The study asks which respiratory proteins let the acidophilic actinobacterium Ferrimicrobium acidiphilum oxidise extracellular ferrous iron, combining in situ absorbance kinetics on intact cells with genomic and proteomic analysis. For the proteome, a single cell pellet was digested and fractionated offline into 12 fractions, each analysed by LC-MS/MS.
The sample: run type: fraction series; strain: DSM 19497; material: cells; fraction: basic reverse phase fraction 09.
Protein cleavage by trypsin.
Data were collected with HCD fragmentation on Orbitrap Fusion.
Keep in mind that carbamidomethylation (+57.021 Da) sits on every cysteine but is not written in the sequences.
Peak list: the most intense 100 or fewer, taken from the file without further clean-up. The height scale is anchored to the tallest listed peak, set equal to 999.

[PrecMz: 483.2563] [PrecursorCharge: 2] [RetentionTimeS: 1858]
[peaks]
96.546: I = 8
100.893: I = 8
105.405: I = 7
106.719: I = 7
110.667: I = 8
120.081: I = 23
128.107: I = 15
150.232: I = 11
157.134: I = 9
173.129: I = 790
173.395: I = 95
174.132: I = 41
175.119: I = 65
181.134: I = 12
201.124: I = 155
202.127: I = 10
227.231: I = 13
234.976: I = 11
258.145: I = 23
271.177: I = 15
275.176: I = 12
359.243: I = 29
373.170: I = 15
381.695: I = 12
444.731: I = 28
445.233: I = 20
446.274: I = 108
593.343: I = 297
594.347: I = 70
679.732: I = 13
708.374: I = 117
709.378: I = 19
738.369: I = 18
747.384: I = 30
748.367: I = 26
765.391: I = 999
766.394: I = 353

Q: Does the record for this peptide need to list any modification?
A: No, none to report.

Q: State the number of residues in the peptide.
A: Length: 9 residues.

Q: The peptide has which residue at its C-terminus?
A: R = arginine.

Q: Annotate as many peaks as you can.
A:
765.391	y7
173.129	a2
766.394	y7 isotope
593.343	y5
201.124	b2
708.374	y6
446.274	y4
594.347	y5 isotope
175.119	y1
174.132	a2 isotope
747.384	y7-18
359.243	y3
748.367	y7-17
120.081	F immonium
258.145	b3
709.378	y6 isotope
373.170	b4
271.177	y2-17
202.127	b2 isotope

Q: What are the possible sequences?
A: SLGDFSALR (99%)

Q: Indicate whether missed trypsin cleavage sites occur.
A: Missed cleavages: none.

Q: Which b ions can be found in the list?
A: b2, b3 and b4.

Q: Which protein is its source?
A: Calcineurin-like phosphoesterase superfamily domain protein (FEAC_17770, A0A0D8FVY9), residues 69 to 77.